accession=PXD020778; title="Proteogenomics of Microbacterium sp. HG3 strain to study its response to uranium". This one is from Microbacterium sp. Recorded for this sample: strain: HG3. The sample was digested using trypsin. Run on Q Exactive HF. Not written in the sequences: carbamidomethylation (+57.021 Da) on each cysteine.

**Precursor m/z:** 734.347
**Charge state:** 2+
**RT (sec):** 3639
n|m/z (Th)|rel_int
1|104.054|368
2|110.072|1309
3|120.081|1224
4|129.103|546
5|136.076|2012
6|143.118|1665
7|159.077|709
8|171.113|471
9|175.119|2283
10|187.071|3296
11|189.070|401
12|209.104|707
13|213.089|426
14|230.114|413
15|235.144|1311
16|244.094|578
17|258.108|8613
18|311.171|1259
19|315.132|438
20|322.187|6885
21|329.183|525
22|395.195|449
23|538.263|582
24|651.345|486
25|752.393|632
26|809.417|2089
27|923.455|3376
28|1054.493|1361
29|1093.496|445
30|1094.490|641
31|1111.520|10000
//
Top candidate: ADAVGMNGTLTDFR, probability 0.99
Modified residues: none; Calculated monoisotopic mass: 1466.6824 Da; Explained intensity: 82%; Backbone bonds with an ion: 11 of 13; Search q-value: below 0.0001
Matched peaks: {"1111.520": "y10+", "258.108": "b3+", "322.187": "y2+", "923.455": "y8+", "187.071": "b2+", "175.119": "y1+", "809.417": "y7+", "143.118": "int AV-CO", "1054.493": "y9+", "120.081": "imm. F", "159.077": "a2+", "1094.490": "y10-NH3+", "752.393": "y6+", "538.263": "y4+", "651.345": "y5+", "171.113": "int AV", "230.114": "a3+", "189.070": "int GM", "104.054": "imm. M"}